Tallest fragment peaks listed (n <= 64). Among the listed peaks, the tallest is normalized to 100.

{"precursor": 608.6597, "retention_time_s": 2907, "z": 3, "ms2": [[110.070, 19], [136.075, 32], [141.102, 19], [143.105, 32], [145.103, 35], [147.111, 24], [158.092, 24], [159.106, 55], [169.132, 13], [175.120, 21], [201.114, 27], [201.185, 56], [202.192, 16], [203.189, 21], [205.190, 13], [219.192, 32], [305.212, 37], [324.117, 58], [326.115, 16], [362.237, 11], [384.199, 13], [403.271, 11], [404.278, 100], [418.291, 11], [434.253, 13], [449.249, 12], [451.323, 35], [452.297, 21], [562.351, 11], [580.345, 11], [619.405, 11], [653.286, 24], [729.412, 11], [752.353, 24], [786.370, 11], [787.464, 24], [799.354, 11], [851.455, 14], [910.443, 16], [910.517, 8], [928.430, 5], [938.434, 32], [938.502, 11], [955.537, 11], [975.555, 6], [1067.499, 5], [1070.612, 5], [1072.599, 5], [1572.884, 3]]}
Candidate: (itraq8)-VPTANVSVVDLTC(mmts)R
Assignment confidence: high, 99%
Error: -0.8 ppm; Intensity explained: 34%; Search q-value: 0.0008; Observed mass: 1822.957 Da; Residues the ladder does not order: P2-N5, S7-V8, D10-T12
Labelled peaks: 158.092 -> y1-NH3+; 175.120 -> y1+; 305.212 -> intact tag; 324.117 -> y2+; 404.278 -> b1+; 653.286 -> y5+; 752.353 -> y6+; 787.464 -> b5+; 938.434 -> y8+; 955.537 -> b7-H2O+

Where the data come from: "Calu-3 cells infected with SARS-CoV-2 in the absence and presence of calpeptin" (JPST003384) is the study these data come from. Taxon: Homo sapiens. Experimental condition: strain: Calu-3; material: cells. Cleavage enzyme: trypsin. For these measurements the instrument was TripleTOF 5600.